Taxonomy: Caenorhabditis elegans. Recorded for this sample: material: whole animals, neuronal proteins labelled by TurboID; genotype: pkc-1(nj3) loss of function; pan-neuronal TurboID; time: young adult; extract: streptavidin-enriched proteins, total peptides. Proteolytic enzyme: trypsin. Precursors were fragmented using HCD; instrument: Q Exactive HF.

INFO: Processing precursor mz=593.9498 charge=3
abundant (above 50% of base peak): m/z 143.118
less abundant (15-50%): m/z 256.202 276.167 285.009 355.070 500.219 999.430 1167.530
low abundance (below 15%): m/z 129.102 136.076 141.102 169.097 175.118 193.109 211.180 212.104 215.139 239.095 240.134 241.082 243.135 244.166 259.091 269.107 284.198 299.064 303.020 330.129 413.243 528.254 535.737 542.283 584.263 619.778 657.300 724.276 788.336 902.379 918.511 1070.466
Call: [+57.0215]-IIEEAPAPNMEHDTR
Posterior probability: 70%
Interpreted peaks: 175.118: y1 +R | 276.167: y2 +T | 528.254: y4 +HD | 657.300: y5 +E | 788.336: y6 +M | 902.379: y7 +N | 999.430: y8 +P | 500.219: y8^2 | 1070.466: y9 +A | 535.737: y9^2 | 1167.530: y10 +P | 584.263: y10^2 | 619.778: y11^2 +A | 284.198: b2 +[+57.0215]-II | 413.243: b3 +E | 542.283: b4 +E | 143.118: a1 | 256.202: a2 | 141.102: internal AP-28 | 169.097: internal AP | 212.104: internal PN | 215.139: internal IE-28 | 240.134: internal APA | 241.082: internal EE-18 | 243.135: internal IE | 259.091: internal EE | 330.129: internal EEA | 724.276: internal PNMEHD